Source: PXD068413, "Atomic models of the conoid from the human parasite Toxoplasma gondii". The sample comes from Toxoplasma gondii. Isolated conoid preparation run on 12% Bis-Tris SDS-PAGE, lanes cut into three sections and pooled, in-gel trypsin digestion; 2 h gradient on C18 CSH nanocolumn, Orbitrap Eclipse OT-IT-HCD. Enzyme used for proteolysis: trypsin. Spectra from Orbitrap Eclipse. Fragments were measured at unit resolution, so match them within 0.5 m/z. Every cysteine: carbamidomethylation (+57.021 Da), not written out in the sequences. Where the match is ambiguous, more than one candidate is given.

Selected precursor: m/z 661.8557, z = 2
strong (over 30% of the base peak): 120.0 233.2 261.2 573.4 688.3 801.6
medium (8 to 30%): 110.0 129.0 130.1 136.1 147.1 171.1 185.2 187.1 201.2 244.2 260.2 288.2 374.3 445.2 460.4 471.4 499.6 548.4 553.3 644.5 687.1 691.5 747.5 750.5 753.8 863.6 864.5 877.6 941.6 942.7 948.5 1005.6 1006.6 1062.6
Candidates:
* LGFGM[Oxidation]LDLAELK (99%)
Modified residues: oxidation on M5 | Bonds covered: 9 of 11 | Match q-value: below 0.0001 | Source protein: Phosphatidylinositol 3-and 4-kinase (TGME49_276170, S8F7T2) | Order taken from the database: L1-G2, A9-E10
What each peak is:
- 120.0: immonium F
- 129.0: y1-H2O
- 147.1: y1
- 171.1: b2
- 260.2: y2
- 460.4: y4
- 573.4: y5
- 688.3: y6
- 750.5: b7
- 801.6: y7
- 863.6: b8
- 948.5: y8
- 1005.6: y9
- 1006.6: y9 iso1